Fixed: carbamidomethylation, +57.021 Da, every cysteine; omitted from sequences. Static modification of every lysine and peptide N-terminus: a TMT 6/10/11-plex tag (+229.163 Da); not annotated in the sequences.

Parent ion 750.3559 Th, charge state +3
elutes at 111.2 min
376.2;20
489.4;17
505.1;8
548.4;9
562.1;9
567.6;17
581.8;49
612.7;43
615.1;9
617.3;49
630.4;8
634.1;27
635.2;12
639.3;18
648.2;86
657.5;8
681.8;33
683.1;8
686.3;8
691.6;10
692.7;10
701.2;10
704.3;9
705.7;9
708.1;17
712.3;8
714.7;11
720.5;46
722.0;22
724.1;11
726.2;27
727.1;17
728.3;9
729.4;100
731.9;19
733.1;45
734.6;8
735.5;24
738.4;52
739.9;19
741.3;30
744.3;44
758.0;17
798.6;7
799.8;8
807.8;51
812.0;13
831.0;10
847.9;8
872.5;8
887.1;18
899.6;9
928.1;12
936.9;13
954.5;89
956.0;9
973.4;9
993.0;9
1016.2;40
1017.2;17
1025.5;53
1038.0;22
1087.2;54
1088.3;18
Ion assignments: 581.8 (b8^2), 612.7 (y9^2), 617.3 (b9^2), 639.3 (b3), 648.2 (y10^2), 681.8 (b10^2), 705.7 (y11^2), 726.2 (b4), 744.3 (precursor-H2O^3), 887.1 (y6), 899.6 (b13^2), 954.5 (b6), 973.4 (b14^2), 1016.2 (y7), 1017.2 (y7 isotope), 1025.5 (b7), 1038.0 (b15^2), 1087.2 (y8), 1088.3 (y8 isotope)
Best candidate: YFVSIDAHAEECFFER, probability 99%
Modified residues: only the fixed ones; Theoretical neutral mass: 2248.0462 Da; Precursor error: -0.1 ppm; Share of listed intensity explained: 46%; Source protein: Transmembrane emp24 domain-containing protein 2 (Tmed2, Q9R0Q3); Location: 21-36; Organism: Mus musculus; Precursor neutral mass: 2248.046 Da; Cleavage: one end was not made by the enzyme; Residues whose order the peaks leave open: Y1-V3, E11-F13

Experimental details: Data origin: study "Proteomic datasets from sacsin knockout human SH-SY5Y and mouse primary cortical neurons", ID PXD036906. Origin (species): Mus musculus. The protease used was trypsin. Precursor fragmentation: CID. Fragment m/z values are accurate only to about 0.5.